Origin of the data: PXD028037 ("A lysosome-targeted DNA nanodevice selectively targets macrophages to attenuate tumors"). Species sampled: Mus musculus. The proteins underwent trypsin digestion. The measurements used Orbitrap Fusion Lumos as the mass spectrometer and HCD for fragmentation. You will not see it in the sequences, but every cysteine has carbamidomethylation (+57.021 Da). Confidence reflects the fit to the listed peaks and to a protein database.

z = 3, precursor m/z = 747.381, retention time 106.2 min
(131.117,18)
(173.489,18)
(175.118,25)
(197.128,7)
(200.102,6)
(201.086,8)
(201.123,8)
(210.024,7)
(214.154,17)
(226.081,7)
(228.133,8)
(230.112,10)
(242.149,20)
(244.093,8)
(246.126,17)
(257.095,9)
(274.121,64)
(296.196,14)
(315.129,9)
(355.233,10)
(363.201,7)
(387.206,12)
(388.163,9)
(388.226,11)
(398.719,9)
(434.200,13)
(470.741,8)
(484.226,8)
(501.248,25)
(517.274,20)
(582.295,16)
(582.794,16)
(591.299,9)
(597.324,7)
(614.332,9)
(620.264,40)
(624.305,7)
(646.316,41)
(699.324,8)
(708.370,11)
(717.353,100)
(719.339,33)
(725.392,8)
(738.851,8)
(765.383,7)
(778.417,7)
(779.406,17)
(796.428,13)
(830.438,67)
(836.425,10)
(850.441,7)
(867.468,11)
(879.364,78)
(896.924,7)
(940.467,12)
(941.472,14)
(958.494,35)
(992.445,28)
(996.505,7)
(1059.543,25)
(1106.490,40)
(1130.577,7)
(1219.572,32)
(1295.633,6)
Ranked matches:
  QILQNQAAENATQLAEENVR (99%)
Mods: none
Explained intensity: 48%
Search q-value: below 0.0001
Protein match: Calcium homeostasis modulator protein 6 (Calhm6, Q8C9E8)
Neutral mass: 2239.121 Da
Peak labels: y1 175.118, int QA 200.102, int AE 201.086, a2 214.154, int EN-H2O 226.081, int TQ 230.112, b2 242.149, int EN 244.093, int AEN 315.129, b3 355.233, y3 388.226, y8-H2O++ 470.741, y4 517.274, b5 597.324, y5 646.316, b6-NH3 708.370, y6 717.353, b6 725.392, b7-H2O 778.417, b7-NH3 779.406, b7 796.428, y7 830.438, b8-NH3 850.441, b8 867.468, y8-H2O 940.467, y8-NH3 941.472, y8 958.494, b9 996.505, y9 1059.543, y10 1130.577
Probable second peptide in the scan: LCLNICVGESGDR [z=2] - b2 274.121, b3 387.206, y4 434.200, b4 501.248, b5 614.332, y6 620.264, y8 879.364, y9 992.445, y10 1106.490, y11 1219.572